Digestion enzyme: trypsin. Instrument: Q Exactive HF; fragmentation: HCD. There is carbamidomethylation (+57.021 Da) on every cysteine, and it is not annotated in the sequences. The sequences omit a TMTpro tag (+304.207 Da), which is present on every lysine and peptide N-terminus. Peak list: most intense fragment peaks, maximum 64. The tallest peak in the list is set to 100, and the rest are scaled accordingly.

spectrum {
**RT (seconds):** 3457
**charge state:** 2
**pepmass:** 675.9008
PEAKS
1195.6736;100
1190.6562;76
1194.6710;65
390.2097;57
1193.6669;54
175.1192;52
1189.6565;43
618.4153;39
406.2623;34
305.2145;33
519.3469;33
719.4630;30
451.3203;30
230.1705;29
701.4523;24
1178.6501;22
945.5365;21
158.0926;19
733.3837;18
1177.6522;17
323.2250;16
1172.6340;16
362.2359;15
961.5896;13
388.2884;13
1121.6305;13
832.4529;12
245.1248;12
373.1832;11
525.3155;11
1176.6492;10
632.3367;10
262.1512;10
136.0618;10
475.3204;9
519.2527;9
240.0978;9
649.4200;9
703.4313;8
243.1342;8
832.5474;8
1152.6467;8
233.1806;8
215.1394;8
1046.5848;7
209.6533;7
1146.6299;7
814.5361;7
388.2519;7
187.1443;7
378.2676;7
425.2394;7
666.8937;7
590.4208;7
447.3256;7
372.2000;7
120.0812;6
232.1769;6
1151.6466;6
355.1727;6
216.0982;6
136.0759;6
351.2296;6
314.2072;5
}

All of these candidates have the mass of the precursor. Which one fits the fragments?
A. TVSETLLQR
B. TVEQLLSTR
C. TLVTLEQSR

C. Count the b and y ions that match: 3 for A, 3 for B and 14 for C.

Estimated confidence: 0.99
What each peak is: 175.1192 y1; 262.1512 y2; 390.2097 y3; 519.2527 y4; 632.3367 y5; 733.3837 y6; 832.4529 y7; 945.5365 y8; 406.2623 b1; 519.3469 b2; 618.4153 b3; 719.4630 b4; 832.5474 b5; 961.5896 b6; 158.0926 y1-NH3; 245.1248 y2-NH3; 372.2000 y3-H2O; 373.1832 y3-NH3; 701.4523 b4-H2O; 814.5361 b5-H2O; 378.2676 a1; 590.4208 a3; 666.8937 p-H2O 2+; 314.2072 internal-LVT; 305.2145 cleaved tag